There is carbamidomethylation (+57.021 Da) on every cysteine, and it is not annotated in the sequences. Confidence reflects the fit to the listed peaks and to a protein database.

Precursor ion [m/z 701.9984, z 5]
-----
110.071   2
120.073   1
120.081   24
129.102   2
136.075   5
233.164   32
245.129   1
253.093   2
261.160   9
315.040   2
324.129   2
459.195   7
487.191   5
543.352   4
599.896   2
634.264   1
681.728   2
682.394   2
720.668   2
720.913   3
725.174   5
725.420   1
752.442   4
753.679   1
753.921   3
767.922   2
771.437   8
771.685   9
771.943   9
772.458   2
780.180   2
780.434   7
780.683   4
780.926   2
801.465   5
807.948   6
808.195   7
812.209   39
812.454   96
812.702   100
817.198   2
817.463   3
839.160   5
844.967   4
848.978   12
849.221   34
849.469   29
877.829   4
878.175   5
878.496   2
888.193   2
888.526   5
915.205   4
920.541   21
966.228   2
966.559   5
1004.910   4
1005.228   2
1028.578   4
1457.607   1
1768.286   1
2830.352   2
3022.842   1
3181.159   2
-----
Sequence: LFYADHPFIFLVRDTQSGSLLFIGRLVRPK (high, 90%)
Modified residues: none; Elemental formula: C167H257N43O40; Theoretical neutral mass: 3504.9398 Da; Share of listed intensity explained: 23%; Source protein: Serpin H1 (SERPINH1, P50454); Location: 381-410
Identified fragments: y9 2+ = 543.352, y10 2+ = 599.896, y18 3+ = 681.728, y20 3+ = 752.442, y21 3+ = 801.465, y22 3+ = 839.160, y23 3+ = 888.193, y24 3+ = 920.541, y25 3+ = 966.228, b2 = 261.160, y1-H2O = 129.102, a2 = 233.164, internal ADH = 324.129, internal YADH = 487.191, Imm-H = 110.071, Imm-F = 120.081, Imm-Y = 136.075, y23 3+ isotope = 888.526, y25 3+ isotope = 966.559

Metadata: The sample was prepared from Homo sapiens. The digest was prepared with trypsin. Note that fragmentation was by HCD.